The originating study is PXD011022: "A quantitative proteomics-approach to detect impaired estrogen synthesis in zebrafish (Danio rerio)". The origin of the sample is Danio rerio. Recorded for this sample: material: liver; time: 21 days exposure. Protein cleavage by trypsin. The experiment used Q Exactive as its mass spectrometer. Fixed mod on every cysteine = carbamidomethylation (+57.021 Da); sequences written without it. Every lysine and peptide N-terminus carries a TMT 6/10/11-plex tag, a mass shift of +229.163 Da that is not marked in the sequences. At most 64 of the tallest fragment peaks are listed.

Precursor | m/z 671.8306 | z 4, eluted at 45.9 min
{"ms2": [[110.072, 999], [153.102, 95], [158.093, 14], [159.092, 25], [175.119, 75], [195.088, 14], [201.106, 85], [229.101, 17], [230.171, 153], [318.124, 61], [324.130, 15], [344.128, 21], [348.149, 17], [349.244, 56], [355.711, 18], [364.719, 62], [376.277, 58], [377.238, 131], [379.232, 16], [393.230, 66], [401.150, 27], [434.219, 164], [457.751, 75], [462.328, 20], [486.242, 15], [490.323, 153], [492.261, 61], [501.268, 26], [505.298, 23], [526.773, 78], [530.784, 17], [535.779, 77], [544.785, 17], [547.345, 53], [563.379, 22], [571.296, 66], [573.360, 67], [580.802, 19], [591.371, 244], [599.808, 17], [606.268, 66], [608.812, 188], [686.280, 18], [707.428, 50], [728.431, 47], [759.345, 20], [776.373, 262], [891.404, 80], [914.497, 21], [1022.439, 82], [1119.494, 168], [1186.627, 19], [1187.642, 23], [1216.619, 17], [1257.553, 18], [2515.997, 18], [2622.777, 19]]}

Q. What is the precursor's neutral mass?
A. M = (m/z − 1.00728) × 4 = 2683.293 Da.

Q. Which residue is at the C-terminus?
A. Arginine (R).

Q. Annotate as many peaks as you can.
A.
- y(1) +R, 175.119
- y(3) +VC, 434.219
- y(5) +GD, 606.268
- y(7) +GI, 776.373
- y(8) +D, 891.404
- y(9) +M, 1022.439
- y(10) +P, 1119.494
- b(1) +F, 377.238
- b(2) +L, 490.323
- b(3) +T, 591.371
- b(4) +H, 728.431
- b(4)^2, 364.719
- b(5)^2 +G, 393.230
- b(6) +E, 914.497
- b(6)^2, 457.751
- b(7)^2 +S, 501.268
- b(8)^2 +S, 544.785
- b(10) +AG, 1216.619
- b(10)^2, 608.812
- y(1)-NH3, 158.093
- y(2)-NH3, 318.124
- y(7)-NH3, 759.345
- b(3)-H2O, 573.360
- b(4)-H2O^2, 355.711
- b(7)-H2O^2, 492.261
- b(8)-H2O^2, 535.779
- b(9)-H2O^2, 571.296
- b(10)-H2O^2, 599.808
- a(1), 349.244
- a(2), 462.328
- a(3), 563.379
- int HG, 195.088
- int PM-CO, 201.106
- int PM, 229.101
- int HGE, 324.130
- int PMD, 344.128
- int PMDG, 401.150
- immonium H, 110.072
- cleaved tag, 230.171

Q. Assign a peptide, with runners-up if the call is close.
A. FLTHGESSAGLVHPMDGIGDVCR [near certain, 99%]

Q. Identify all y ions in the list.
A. y1, y3, y5, y7, y8, y9 and y10.

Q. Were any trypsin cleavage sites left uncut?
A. None were missed.

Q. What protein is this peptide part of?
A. Alanine--glyoxylate aminotransferase (agxtb, Q6PHK4), residues 182 to 204.

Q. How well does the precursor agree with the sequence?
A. Theory gives m/z 671.8335; the error is then -4.3 ppm.